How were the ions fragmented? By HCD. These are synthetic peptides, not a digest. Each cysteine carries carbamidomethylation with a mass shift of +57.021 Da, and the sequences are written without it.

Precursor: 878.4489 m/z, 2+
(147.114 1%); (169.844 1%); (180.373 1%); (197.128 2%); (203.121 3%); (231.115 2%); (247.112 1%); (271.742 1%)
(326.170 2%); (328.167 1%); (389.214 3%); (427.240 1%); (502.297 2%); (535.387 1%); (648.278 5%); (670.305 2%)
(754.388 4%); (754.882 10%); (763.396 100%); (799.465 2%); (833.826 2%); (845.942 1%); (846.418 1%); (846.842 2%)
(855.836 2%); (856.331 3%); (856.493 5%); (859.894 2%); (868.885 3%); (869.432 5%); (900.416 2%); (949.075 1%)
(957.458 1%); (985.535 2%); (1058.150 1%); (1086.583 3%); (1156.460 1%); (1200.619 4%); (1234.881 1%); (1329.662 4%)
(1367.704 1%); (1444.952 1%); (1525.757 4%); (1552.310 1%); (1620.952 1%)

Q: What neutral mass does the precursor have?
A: The neutral mass is 1754.883 Da, from (m/z − 1.00728) × 2.

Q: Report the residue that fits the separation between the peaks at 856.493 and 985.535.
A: With a residue mass of 129.043, glutamate (E) matches the gap of 129.042.

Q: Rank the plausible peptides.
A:
  MVPVENTEGPSLLNQK (99%)

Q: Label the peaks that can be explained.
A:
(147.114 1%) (y1+); (169.844 1%) (unknown); (180.373 1%) (unknown); (197.128 2%) (int. VP); (203.121 3%) (a2+); (231.115 2%) (b2+); (247.112 1%) (unknown); (271.742 1%) (unknown)
(326.170 2%) (int. PVE); (328.167 1%) (b3+); (389.214 3%) (y3+); (427.240 1%) (b4+); (502.297 2%) (y4+); (535.387 1%) (unknown); (648.278 5%) (unknown); (670.305 2%) (int. PVENTE)
(754.388 4%) (y14-H2O++); (754.882 10%) (y14-NH3++); (763.396 100%) (y14++); (799.465 2%) (y7+); (833.826 2%) (unknown); (845.942 1%) (unknown); (846.418 1%) (unknown); (846.842 2%) (unknown)
(855.836 2%) (unknown); (856.331 3%) (unknown); (856.493 5%) (y8+); (859.894 2%) (unknown); (868.885 3%) (unknown); (869.432 5%) (p-H2O++); (900.416 2%) (b8+); (949.075 1%) (unknown)
(957.458 1%) (unknown); (985.535 2%) (y9+); (1058.150 1%) (unknown); (1086.583 3%) (y10+); (1156.460 1%) (unknown); (1200.619 4%) (y11+); (1234.881 1%) (unknown); (1329.662 4%) (y12+)
(1367.704 1%) (b13+); (1444.952 1%) (unknown); (1525.757 4%) (y14+); (1552.310 1%) (unknown); (1620.952 1%) (unknown)